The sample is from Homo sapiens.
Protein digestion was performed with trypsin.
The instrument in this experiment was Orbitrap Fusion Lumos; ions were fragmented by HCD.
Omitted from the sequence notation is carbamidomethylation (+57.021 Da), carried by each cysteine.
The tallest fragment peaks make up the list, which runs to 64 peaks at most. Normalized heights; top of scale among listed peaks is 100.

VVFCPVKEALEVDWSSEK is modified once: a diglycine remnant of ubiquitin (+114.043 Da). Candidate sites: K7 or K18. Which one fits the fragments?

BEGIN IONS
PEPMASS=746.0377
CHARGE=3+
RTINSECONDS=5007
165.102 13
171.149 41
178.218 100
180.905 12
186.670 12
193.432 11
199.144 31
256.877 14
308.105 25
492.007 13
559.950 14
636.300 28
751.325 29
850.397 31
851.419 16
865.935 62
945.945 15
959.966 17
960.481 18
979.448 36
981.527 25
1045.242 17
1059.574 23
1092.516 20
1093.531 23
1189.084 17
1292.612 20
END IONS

Position of the modification: K7. Written out: VVFCPVK[+114.0429]EALEVDWSSEK. Localization to K7 is in line with y6 at 751.325, y7 at 850.397 and y8 at 979.448; localization to K18 is not.

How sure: 0.99
Ions assigned: 171.15: a2, 199.14: b2, 308.11: int. FC, 636.30: y5, 751.33: y6, 850.40: y7, 865.94: y14(2+), 945.95: y15(2+), 979.45: y8, 1092.52: y9, 1292.61: y11